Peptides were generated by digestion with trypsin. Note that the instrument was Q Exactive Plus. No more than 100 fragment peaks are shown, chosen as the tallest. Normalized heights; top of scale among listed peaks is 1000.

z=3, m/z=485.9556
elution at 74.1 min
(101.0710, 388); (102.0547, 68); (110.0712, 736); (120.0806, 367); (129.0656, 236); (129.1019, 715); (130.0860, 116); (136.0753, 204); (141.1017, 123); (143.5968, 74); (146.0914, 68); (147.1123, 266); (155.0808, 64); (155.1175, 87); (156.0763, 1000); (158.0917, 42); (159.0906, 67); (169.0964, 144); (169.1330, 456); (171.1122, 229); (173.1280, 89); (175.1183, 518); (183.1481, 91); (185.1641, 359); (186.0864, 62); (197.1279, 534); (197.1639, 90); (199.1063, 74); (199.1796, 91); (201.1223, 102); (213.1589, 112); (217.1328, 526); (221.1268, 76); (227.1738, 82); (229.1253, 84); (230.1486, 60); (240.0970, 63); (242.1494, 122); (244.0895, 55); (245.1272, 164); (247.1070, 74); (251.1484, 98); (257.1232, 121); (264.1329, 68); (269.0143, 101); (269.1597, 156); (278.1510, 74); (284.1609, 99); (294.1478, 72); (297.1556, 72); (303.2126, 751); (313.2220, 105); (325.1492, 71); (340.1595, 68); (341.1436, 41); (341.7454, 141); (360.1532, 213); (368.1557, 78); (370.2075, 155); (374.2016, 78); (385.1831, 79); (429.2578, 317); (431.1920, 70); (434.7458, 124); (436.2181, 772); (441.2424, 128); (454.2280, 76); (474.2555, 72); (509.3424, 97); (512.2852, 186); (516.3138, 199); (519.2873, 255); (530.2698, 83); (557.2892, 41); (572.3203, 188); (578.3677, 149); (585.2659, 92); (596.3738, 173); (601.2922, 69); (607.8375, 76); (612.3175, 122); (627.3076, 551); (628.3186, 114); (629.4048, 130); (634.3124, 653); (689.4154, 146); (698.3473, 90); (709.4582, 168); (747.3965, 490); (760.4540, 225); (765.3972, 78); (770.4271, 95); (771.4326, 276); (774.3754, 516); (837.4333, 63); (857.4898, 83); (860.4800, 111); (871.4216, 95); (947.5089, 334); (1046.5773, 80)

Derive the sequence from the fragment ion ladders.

For precursor m/z 485.9556 and charge 3+: neutral mass 1454.845 Da.

y-ion series, C-terminus onward, starting at 19.018 (water plus a proton):
y1 175.1183: +156.1005 = R
y2 303.2126: +128.0943 = K
y4 519.2873: +216.0747 = a gap consistent with D + T, or E + S
y5 634.3124: +115.0251 = D
y6 747.3965: +113.0841 = L/I
y7 860.4800: +113.0835 = L/I
y8 947.5089: +87.0289 = S
y9 1046.5773: +99.0684 = V
Delta (MH+ - last y): 409.27 = residues not identified by this step

Here is the b series, read from the N-terminus and starting from a proton (1.007):
b ion 313.2220: +312.2147 = possibly R + R
b ion 509.3424: +196.1204 = a gap consistent with P + V
b ion 596.3738: +87.0314 = S
b ion 709.4582: +113.0844 = L/I

b 313.2220 plus y 1046.5773 differs from the neutral mass plus two protons by 97.06 = P

Putting the steps together: [gap 312.2147]PVSLLD[gap 216.0747]KR. This is not a full sequence. L stands for leucine or isoleucine, which have the same mass.

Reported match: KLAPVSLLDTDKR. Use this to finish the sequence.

KLA accounts for the 312.2147 gap (calc. 312.216).
TD accounts for the 216.0747 gap (calc. 216.075).
Its calculated mass is 1454.846 Da, and the precursor gives 1454.845.

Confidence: 99%
Peak identities: 143.60 -> y2-NH3++; 158.09 -> y1-NH3; 175.12 -> y1; 197.13 -> b4-NH3++; 284.16 -> internal PVS; 303.21 -> y2; 313.22 -> b3; 374.20 -> y6++; 474.26 -> y8++; 509.34 -> b5; 519.29 -> y4; 572.32 -> y10++; 578.37 -> b6-H2O; 596.37 -> b6; 607.84 -> y11++; 634.31 -> y5; 709.46 -> b7; 747.40 -> y6; 860.48 -> y7; 947.51 -> y8; 1046.58 -> y9